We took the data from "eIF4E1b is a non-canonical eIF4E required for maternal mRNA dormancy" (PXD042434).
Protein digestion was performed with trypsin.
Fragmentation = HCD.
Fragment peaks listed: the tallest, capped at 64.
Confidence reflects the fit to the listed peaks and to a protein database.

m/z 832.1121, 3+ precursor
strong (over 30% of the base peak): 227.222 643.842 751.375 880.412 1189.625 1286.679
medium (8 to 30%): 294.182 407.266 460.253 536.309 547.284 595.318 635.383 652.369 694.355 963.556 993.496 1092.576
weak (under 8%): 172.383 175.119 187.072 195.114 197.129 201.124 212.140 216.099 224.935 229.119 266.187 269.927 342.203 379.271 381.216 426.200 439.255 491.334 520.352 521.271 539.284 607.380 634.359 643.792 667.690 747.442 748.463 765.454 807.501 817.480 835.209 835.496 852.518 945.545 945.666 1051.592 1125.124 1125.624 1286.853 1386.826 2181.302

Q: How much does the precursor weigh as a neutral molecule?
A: 2493.314 Da [(m/z − 1.00728) × 3].

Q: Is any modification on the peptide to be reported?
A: Nope.

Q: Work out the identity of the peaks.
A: 175.119 is y1 +R, 460.253 is y4 +PTS, 547.284 is y5 +S, 694.355 is y6 +F, 751.375 is y7 +G, 880.412 is y8 +E, 993.496 is y9 +I, 1092.576 is y10 +V, 1189.625 is y11 +P, 595.318 is y11^2, 1286.679 is y12 +P, 643.842 is y12^2, 1125.124 is y21^2, 539.284 is b6, 652.369 is b7 +L, 765.454 is b8 +L, 521.271 is b6-H2O, 634.359 is b7-H2O, 747.442 is b8-H2O, 187.072 is internal EG, 195.114 is internal PP, 197.129 is internal PV, 201.124 is internal LS, 216.099 is internal SQ, 229.119 is internal LD, 294.182 is internal PPV, 342.203 is internal LLD, 381.216 is internal SPPV, 407.266 is internal PPVL, 439.255 is internal PVIE, 520.352 is internal PPVLL, 536.309 is internal PPVIE, 635.383 is internal PPVLLD, 1125.624 is y21^2 M+1

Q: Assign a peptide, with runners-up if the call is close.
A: SASPPVLLDLSQPPVIEGFSPTSR, probability 99%

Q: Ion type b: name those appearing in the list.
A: b6, b7 and b8.